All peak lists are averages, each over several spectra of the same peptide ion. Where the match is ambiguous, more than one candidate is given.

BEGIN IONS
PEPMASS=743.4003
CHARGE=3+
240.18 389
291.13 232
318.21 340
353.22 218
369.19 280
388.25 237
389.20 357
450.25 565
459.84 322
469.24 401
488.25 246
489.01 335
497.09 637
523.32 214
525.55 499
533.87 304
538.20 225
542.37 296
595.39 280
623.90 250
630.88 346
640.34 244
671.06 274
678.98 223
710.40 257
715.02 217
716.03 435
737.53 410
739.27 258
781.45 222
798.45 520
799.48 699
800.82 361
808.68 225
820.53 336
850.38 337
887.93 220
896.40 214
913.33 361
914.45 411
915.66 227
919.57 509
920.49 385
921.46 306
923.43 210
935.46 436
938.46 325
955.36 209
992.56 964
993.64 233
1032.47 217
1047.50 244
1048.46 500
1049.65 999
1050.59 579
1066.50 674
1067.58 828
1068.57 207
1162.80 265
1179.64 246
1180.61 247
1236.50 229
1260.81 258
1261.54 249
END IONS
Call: ISHGKVDLSELGPNADELL[Label:13C(6)]SK
P(correct): 0.99
Mods: a heavy SILAC label on L19 | Calculated monoisotopic mass: 2227.1792 Da
Peak annotations: [(353.22, "y3"), (369.19, "b7^2"), (469.24, "b9^2"), (497.09, "y9^2"), (523.32, "b5"), (525.55, "y10^2"), (533.87, "b10^2"), (595.39, "y5"), (710.40, "y6"), (781.45, "y7"), (808.68, "b16-H2O^2"), (850.38, "b8"), (938.46, "b18^2"), (992.56, "y9"), (993.64, "y9 M+1"), (1032.47, "b20-H2O^2 or y10-NH3"), (1049.65, "y10"), (1050.59, "y10 M+1"), (1066.50, "b10"), (1162.80, "y11"), (1179.64, "b11"), (1236.50, "b12")]

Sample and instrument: The origin of the sample is Escherichia coli. MS2 fragmentation method: HCD. Fragment m/z values are accurate only to about 0.5.